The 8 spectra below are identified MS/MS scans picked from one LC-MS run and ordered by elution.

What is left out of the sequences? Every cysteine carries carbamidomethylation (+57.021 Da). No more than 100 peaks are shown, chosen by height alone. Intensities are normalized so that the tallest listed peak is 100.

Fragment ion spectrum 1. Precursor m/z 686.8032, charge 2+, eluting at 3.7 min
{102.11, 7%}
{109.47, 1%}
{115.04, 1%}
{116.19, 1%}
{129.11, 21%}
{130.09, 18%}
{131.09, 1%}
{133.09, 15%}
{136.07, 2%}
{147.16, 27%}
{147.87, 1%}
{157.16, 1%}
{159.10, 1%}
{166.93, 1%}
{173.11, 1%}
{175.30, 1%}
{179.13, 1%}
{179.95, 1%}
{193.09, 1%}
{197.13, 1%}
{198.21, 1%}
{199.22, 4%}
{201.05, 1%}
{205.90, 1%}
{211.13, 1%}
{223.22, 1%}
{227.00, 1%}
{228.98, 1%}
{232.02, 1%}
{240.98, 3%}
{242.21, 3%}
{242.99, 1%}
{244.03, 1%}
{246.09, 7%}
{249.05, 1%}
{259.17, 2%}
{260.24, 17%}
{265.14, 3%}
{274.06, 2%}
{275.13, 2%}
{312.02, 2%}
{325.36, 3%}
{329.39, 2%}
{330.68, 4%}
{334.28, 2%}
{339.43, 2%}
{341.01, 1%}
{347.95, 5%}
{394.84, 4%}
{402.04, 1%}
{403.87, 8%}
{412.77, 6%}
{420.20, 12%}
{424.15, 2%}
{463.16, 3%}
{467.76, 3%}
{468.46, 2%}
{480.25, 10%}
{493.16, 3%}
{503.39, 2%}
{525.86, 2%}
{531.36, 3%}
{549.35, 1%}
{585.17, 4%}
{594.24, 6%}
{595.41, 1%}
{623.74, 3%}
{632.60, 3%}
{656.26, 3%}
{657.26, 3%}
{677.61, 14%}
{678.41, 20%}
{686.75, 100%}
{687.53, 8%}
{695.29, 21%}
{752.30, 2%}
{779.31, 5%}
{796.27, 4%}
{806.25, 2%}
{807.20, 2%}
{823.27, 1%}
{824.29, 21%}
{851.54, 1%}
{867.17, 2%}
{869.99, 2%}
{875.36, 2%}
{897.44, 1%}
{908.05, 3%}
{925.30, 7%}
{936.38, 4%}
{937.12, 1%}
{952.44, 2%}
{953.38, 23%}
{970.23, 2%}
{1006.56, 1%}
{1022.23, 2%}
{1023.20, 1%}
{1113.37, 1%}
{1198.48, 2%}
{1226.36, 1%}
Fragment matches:
  147.16 y1
  260.24 y2
  420.20 y3
  549.35 y4
  779.31 y6
  480.25 b3
  594.24 b4
  695.29 b5
  824.29 b6
  412.77 b6^2+
  953.38 b7
  1113.37 b8
  1226.36 b9
  531.36 y4-H2O
  330.68 y5-H2O^2+
  875.36 y7-H2O
  463.16 b3-NH3
  806.25 b6-H2O
  936.38 b7-NH3
  129.11 a1 or y1-H2O
  677.61 precursor-H2O^2+
  136.07 immonium Y
  595.41 b4 13C
Match: RYCNTEECLK (almost certain)

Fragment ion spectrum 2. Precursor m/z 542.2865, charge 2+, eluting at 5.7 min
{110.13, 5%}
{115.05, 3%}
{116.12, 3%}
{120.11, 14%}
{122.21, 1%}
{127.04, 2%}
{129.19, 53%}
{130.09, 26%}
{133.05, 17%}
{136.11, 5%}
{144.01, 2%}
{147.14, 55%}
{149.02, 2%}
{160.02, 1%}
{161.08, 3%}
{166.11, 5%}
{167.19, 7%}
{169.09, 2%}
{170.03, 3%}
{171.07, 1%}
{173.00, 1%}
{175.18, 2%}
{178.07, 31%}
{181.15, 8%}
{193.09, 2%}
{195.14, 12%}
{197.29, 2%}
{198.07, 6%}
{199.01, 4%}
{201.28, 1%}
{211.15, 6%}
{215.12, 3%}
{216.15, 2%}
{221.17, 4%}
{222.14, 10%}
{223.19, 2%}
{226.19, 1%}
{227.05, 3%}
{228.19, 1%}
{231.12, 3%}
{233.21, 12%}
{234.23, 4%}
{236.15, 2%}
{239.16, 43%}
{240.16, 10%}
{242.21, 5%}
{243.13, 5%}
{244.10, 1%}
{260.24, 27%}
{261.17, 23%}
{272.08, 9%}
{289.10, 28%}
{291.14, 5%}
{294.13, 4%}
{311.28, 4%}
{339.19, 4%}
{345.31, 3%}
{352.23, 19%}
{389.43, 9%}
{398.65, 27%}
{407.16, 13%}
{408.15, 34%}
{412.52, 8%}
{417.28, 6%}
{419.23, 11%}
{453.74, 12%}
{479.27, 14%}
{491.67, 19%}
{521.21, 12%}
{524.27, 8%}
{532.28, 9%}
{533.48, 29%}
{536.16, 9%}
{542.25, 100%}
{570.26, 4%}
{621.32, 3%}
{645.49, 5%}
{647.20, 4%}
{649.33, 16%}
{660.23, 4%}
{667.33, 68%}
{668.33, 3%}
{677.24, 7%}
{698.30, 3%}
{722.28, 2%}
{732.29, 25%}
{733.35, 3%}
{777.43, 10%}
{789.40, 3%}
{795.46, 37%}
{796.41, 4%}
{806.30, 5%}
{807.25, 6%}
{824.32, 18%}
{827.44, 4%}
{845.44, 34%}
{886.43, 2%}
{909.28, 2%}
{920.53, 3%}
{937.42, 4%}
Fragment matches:
  147.14 y1
  260.24 y2
  407.16 y3
  570.26 y4
  667.33 y5
  795.46 y6
  398.65 y6^2+
  289.10 b2
  417.28 b3
  677.24 b5
  824.32 b6
  937.42 b7
  242.21 y2-H2O
  777.43 y6-H2O
  272.08 b2-NH3
  660.23 b5-NH3
  806.30 b6-H2O
  807.25 b6-NH3
  133.05 a1
  649.33 a5 or y5-H2O
  533.48 precursor-H2O^2+
  120.11 immonium F
  136.11 immonium Y
  668.33 y5 13C
Match: CQKPYFLK (almost certain)

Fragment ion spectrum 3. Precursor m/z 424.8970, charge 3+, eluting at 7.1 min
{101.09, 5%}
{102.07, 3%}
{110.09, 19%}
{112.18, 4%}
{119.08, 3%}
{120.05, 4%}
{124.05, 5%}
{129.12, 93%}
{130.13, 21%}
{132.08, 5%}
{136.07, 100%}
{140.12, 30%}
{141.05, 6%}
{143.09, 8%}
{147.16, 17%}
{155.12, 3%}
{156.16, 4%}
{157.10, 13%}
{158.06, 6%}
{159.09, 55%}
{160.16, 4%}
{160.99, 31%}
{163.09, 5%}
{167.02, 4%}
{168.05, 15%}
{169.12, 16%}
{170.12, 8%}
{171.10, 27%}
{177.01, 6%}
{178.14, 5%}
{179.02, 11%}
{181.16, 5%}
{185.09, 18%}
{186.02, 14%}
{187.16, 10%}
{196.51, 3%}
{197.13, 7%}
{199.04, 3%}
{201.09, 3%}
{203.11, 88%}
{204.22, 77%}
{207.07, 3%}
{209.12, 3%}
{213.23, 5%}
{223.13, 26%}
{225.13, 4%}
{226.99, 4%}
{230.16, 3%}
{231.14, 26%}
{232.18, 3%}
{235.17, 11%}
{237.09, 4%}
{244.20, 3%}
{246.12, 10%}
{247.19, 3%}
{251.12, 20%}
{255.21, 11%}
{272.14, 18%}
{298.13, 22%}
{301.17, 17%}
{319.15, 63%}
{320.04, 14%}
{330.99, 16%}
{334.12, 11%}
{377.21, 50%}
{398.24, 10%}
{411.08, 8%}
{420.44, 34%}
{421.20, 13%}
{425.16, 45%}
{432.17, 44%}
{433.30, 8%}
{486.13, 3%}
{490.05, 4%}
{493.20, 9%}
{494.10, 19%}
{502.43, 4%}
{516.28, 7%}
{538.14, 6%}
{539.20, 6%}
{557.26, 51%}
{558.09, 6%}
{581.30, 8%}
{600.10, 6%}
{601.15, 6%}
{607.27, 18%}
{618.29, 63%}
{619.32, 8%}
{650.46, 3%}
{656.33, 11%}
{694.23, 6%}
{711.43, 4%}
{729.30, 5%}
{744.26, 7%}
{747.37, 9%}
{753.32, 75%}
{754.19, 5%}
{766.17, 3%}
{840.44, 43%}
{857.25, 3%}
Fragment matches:
  147.16 y1
  557.26 y4
  656.33 y5
  753.32 y6
  377.21 y6^2+
  840.44 y7
  171.10 b2
  129.12 y1-H2O
  143.09 a2
  110.09 immonium H
  136.07 immonium Y
  558.09 y4 13C
  754.19 y6 13C
Match: IGVYSPVHCIK (almost certain)

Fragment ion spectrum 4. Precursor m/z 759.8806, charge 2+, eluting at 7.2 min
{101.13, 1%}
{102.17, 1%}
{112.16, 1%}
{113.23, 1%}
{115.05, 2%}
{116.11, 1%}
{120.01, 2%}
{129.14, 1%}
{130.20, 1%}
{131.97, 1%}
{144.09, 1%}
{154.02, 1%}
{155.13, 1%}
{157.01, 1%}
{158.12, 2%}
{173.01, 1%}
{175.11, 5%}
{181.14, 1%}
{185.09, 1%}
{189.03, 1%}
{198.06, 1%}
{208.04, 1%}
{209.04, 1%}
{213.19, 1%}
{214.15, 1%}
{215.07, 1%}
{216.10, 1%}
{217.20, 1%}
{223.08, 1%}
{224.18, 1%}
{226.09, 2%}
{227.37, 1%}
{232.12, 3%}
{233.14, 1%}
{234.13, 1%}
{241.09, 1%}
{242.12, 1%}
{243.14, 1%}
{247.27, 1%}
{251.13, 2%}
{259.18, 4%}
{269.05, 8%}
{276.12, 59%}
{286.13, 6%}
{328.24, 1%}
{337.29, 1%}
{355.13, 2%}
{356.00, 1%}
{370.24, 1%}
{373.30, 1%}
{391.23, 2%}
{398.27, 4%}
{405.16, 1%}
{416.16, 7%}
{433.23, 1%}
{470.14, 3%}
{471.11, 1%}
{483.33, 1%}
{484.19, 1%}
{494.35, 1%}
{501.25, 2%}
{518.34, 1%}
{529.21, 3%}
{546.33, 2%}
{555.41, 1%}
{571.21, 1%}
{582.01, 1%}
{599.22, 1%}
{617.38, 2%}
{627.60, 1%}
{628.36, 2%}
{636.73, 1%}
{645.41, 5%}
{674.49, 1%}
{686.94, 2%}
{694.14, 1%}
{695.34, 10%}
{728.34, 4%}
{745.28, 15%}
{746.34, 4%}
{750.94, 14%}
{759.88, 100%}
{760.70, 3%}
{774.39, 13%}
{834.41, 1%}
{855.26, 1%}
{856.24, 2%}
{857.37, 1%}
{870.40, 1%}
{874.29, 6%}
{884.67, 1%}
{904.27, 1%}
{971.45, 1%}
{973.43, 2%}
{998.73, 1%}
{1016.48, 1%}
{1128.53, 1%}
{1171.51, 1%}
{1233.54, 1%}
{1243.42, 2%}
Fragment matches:
  175.11 y1
  276.12 y2
  391.23 y3
  745.28 y6
  874.29 y7
  973.43 y8
  1233.54 y10
  695.34 y11^2+
  286.13 b2
  433.23 b3
  546.33 b4
  645.41 b5
  774.39 b6
  158.12 y1-NH3
  259.18 y2-NH3
  728.34 y6-NH3
  269.05 b2-NH3
  416.16 b3-NH3
  529.21 b4-NH3
  628.36 b5-NH3
  102.17 a1
  518.34 a4
  750.94 precursor-H2O^2+
  120.01 immonium F
  746.34 y6 13C
Match: ERFLVEPQEDTR (almost certain)

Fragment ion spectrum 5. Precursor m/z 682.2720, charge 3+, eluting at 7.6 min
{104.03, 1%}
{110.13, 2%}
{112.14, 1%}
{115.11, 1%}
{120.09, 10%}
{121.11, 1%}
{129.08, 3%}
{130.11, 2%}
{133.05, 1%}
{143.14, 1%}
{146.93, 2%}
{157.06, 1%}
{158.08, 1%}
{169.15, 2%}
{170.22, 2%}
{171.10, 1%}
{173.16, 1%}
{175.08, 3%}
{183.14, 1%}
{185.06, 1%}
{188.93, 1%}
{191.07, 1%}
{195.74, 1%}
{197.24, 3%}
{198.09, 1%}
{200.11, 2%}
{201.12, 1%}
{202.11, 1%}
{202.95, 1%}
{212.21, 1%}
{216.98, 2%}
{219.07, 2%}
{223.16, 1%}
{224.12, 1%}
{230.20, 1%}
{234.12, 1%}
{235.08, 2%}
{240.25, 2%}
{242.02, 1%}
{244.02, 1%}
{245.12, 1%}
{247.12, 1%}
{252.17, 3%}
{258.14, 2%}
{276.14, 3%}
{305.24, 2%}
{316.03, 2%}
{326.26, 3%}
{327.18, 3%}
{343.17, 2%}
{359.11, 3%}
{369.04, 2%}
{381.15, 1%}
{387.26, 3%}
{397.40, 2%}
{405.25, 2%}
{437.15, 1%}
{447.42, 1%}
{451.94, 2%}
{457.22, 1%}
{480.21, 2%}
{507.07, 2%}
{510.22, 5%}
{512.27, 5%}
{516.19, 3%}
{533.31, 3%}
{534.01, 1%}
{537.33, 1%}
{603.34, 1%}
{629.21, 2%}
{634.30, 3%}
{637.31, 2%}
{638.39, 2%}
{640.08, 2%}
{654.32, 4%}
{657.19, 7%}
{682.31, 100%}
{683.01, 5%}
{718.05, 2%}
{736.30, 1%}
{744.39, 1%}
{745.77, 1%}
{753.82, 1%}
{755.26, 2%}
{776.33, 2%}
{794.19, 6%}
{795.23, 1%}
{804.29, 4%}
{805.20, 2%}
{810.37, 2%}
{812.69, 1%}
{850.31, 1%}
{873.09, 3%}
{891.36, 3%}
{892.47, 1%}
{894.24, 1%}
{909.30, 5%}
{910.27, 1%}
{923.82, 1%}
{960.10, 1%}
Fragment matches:
  276.14 y2
  405.25 y3
  533.31 y4
  634.30 y5
  794.19 y6
  909.30 y7
  252.17 b2
  381.15 b3
  191.07 b3^2+
  510.22 b4
  657.19 b5
  804.29 b6
  891.36 b7
  129.08 y1-H2O
  258.14 y2-H2O
  516.19 y4-NH3
  234.12 b2-H2O
  235.08 b2-NH3
  224.12 a2
  629.21 a5
  104.03 immonium M
  110.13 immonium H
  120.09 immonium F
  795.23 y6 13C
  805.20 b6 13C
  892.47 b7 13C
  910.27 y7 13C
Match: NHEEFFSNMDCTQEEK (almost certain)

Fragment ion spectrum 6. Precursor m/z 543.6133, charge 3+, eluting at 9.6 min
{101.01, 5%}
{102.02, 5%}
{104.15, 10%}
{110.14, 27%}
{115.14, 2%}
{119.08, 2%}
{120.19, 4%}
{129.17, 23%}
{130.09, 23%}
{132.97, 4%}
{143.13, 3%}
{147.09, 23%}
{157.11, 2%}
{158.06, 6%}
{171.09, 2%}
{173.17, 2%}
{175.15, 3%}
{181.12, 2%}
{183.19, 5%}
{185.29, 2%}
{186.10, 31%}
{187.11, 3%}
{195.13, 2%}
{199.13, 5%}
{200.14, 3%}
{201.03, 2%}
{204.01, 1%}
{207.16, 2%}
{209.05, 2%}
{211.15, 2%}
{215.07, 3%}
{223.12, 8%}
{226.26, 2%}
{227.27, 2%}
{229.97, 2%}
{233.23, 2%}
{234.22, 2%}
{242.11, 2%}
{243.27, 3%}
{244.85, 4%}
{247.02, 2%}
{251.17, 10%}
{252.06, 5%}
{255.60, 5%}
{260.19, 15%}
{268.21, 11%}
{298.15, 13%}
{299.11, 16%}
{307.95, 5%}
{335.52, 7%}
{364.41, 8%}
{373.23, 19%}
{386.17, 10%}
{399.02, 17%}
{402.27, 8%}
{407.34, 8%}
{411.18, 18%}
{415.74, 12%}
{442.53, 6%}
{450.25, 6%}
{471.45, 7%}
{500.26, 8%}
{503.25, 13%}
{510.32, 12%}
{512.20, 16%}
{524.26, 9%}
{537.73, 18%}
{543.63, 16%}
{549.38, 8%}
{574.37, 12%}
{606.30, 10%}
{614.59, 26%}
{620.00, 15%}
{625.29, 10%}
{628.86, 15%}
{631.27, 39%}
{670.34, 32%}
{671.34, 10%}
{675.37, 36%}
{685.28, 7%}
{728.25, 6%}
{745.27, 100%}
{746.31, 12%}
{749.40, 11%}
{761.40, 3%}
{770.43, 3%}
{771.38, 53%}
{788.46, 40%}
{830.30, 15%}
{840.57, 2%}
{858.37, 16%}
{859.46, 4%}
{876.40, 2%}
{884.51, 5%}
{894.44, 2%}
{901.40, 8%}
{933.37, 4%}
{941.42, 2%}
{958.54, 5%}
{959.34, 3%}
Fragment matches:
  147.09 y1
  260.19 y2
  373.23 y3
  510.32 y4
  255.60 y4^2+
  670.34 y5
  771.38 y6
  884.51 y7
  749.40 y12^2+
  247.02 b2
  631.27 b5
  745.27 b6
  858.37 b7
  628.86 b10^2+
  685.28 b11^2+
  129.17 y1-H2O
  130.09 y1-NH3
  242.11 y2-H2O
  728.25 b6-NH3
  941.42 b8-H2O
  386.17 y6^2+ or b3-NH3
  537.73 precursor-H2O^3+
  110.14 immonium H
  671.34 y5 13C
  746.31 b6 13C
  859.46 b7 13C
Match: MDRLDNLTCHLLK (almost certain)

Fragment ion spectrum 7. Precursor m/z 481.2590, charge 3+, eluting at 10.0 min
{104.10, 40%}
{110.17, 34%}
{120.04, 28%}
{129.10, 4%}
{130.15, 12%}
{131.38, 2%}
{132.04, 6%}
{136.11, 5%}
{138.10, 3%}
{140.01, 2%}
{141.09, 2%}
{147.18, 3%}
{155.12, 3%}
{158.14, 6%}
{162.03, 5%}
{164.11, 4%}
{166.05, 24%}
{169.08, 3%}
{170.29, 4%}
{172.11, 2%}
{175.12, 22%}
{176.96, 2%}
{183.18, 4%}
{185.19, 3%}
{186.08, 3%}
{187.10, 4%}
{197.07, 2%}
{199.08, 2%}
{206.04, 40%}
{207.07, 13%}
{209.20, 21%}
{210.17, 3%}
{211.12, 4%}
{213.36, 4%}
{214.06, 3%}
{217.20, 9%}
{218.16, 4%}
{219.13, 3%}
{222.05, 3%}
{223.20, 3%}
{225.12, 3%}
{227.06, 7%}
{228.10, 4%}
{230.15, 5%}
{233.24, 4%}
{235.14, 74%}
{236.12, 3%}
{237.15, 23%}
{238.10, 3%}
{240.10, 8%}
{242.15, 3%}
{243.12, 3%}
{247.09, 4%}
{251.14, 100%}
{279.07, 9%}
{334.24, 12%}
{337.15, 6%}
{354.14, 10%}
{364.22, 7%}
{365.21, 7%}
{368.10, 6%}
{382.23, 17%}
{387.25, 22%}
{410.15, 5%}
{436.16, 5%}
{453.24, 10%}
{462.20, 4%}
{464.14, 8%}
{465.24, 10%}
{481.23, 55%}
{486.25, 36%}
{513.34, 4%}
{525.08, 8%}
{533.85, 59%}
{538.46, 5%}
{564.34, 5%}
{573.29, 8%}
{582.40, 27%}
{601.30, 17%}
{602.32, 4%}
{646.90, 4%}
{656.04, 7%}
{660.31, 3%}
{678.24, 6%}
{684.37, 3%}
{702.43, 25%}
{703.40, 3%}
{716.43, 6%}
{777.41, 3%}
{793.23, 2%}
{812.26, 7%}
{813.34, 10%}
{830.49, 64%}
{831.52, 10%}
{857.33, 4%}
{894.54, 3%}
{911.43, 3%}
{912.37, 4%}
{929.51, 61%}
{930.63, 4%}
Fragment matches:
  175.12 y1
  387.25 y3
  486.25 y4
  601.30 y5
  702.43 y6
  830.49 y7
  929.51 y8
  465.24 y8^2+
  533.85 y9^2+
  582.40 y10^2+
  279.07 b2
  251.14 a2
  813.34 a7 or y7-NH3
  104.10 immonium M
  110.17 immonium H
  120.04 immonium F
  602.32 y5 13C
  703.40 y6 13C
  831.52 y7 13C
  930.63 y8 13C
Match: MFPHVQTDVLVR (almost certain)

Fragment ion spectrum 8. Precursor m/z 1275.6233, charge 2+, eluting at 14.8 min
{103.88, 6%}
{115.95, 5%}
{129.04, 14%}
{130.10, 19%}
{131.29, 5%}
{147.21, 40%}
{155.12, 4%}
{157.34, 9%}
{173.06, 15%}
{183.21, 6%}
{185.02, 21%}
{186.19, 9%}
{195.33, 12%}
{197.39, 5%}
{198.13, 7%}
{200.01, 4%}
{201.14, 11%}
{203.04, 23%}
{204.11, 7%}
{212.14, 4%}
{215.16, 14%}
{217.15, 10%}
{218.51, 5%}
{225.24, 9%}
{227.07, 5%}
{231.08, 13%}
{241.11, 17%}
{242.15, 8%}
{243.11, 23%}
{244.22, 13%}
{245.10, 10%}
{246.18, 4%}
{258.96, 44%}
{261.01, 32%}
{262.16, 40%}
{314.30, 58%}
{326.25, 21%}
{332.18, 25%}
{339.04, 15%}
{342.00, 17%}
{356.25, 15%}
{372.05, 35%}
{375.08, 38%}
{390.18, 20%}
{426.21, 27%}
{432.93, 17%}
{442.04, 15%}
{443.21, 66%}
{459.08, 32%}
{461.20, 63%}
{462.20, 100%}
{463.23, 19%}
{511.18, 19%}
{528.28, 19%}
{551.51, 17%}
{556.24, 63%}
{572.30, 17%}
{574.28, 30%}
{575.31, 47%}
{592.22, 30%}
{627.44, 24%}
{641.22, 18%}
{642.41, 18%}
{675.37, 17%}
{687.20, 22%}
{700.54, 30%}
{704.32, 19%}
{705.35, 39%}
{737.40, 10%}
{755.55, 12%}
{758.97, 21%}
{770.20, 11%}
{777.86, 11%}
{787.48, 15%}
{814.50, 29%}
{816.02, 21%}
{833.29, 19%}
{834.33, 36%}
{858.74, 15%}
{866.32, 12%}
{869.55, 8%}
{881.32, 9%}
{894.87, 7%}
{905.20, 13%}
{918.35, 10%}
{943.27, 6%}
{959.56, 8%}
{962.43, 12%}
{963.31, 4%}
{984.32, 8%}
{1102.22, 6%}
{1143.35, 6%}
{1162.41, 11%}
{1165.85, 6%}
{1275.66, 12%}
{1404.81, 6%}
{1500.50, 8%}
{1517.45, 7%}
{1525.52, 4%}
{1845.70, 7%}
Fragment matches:
  147.21 y1
  262.16 y2
  375.08 y3
  462.20 y4
  575.31 y5
  704.32 y6
  833.29 y7
  962.43 y8
  758.97 y13^2+
  203.04 b2
  332.18 b3
  461.20 b4
  592.22 b5
  705.35 b6
  834.33 b7
  129.04 y1-H2O
  130.10 y1-NH3
  185.02 b2-H2O
  443.21 b4-H2O
  574.28 b5-H2O
  687.20 b6-H2O
  463.23 y4 13C
  963.31 y8 13C
Match: TTEEMLEAELELKAEEELSIDK (almost certain)

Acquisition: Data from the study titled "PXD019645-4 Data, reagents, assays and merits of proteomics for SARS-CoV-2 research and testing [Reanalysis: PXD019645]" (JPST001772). Spectral libraries for DIA and PRM assays of viral proteins were also generated. Proteins were cut into peptides with trypsin. Instrument used: Orbitrap Fusion Lumos. Fragment masses are of low resolution, good to about 0.5 m/z.